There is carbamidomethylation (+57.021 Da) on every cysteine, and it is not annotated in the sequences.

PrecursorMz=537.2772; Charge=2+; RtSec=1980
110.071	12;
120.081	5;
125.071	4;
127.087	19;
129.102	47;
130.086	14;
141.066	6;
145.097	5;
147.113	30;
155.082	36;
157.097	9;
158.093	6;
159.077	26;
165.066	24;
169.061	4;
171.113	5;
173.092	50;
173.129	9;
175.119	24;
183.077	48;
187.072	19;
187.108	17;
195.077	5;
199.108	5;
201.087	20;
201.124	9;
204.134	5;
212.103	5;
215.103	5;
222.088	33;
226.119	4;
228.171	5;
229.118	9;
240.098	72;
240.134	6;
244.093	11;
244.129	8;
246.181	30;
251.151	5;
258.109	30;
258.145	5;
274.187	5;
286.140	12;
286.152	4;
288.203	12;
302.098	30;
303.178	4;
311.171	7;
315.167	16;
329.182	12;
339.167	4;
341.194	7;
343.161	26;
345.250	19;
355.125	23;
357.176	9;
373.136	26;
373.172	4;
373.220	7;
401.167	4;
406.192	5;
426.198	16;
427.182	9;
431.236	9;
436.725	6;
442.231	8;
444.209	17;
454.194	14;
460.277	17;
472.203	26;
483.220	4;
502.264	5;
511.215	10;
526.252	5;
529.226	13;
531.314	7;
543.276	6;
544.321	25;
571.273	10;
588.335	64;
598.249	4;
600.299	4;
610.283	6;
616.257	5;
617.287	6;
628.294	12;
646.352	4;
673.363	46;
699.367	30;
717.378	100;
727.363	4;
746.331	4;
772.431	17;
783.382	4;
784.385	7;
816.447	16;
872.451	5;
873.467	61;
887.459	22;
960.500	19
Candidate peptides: {"(+42.01)-ASGVEGADVVK": "secure, 99%"}
Formula: C45H76N12O18 | Calculated monoisotopic mass: 1072.5401 Da | Explained intensity: 57% | Cleavages seen: 10 of 10 | From protein: Hexokinase-1 (HK1, P19367) | Protein positions: 177-187 | Protein's organism: Homo sapiens | Neutral mass: 1072.540 Da
Interpreted peaks: 717.378 -> y7, 240.098 -> b3-H2O, 588.335 -> y6, 873.467 -> y9, 173.092 -> a2, 183.077 -> b2-H2O, 129.102 -> y1-H2O, 699.367 -> y7-H2O, 147.113 -> y1, 246.181 -> y2, 258.109 -> b3, 159.077 -> int. EG-CO, 373.136 -> int. EGAD, 343.161 -> int. GVEG, 201.087 -> b2, 345.250 -> y3, 187.072 -> int. EG, 960.500 -> y10, 187.108 -> int. DV-CO, 460.277 -> y4, 816.447 -> y8, 130.086 -> y1-NH3, 286.140 -> int. GVE, 329.182 -> a4, 244.093 -> int. GAD, 229.118 -> int. VE, 357.176 -> b4, 157.097 -> int. GV, 201.124 -> int. VE-CO, 244.129 -> int. SGV, 531.314 -> y5, 215.103 -> int. DV, 228.171 -> y2-H2O, 169.061 -> int. EG-H2O, 339.167 -> b4-H2O, 226.119 -> int. SGV-H2O, 373.172 -> int. SGVE

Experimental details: Sample from Homo sapiens. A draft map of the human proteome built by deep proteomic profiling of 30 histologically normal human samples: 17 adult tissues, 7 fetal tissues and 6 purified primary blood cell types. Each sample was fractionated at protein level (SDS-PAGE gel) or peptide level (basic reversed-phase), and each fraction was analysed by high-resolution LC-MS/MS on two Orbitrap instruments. Sample conditions: clinical group: histologically normal; time: adult; material: retina; extract: SDS-PAGE gel protein fractionation; method: gel fractionation, LTQ Orbitrap Elite; fraction: 07. Digestion: trypsin. Fragmentation type: HCD.